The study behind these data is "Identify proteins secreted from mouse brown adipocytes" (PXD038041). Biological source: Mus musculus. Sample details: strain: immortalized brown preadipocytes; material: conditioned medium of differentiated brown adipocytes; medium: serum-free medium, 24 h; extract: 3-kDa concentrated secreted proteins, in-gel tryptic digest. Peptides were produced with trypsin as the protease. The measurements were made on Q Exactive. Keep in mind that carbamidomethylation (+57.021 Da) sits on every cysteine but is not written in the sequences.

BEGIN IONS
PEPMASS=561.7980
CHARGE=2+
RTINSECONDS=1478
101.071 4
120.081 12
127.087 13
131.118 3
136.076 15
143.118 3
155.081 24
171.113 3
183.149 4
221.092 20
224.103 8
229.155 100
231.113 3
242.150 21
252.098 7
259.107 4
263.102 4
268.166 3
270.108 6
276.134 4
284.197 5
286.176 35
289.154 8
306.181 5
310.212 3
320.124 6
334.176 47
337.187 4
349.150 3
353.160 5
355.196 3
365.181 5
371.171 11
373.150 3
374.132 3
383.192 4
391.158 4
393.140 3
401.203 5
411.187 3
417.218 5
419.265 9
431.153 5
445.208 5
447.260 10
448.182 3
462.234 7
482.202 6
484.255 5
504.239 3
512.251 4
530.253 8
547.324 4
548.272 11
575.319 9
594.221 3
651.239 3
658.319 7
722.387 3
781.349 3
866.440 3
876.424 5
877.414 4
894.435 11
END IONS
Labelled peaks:
ion	m/z
y2 +PL	229.16
y3 +G	286.18
y4 +D	401.20
y5 +F	548.27
b2 +YG	221.09
b3 +I	334.18
b4 +L	447.26
b5 +Q	575.32
b6 +F	722.39
b8 +DG	894.44
y3-H2O	268.17
y4-H2O	383.19
y6-H2O	658.32
b8-H2O	876.42
b8-NH3	877.41
a3	306.18
a4	419.27
a5	547.32
a8	866.44
GP-CO internal	127.09
GI-CO internal	143.12
GP internal	155.08
GI internal	171.11
LQ internal	242.15
FD internal	263.10
DGP internal	270.11
QF internal	276.13
GIL internal	284.20
FDG internal	320.12
QFD internal	391.16
QFDG internal	448.18
immonium Q	101.07
immonium F	120.08
immonium Y	136.08
Call: YGILQFDGPL [0.99]
Elemental formula: C54H79N11O15 | Monoisotopic mass: 1121.5757 Da | Precursor mass error: +5.1 ppm | Source protein: Damage-control phosphatase ARMT1 (Armt1, A6H630) | Position in protein: 430-439 | Protein's organism: Mus musculus | Order not shown by the fragments: Y1-G2, P9-L10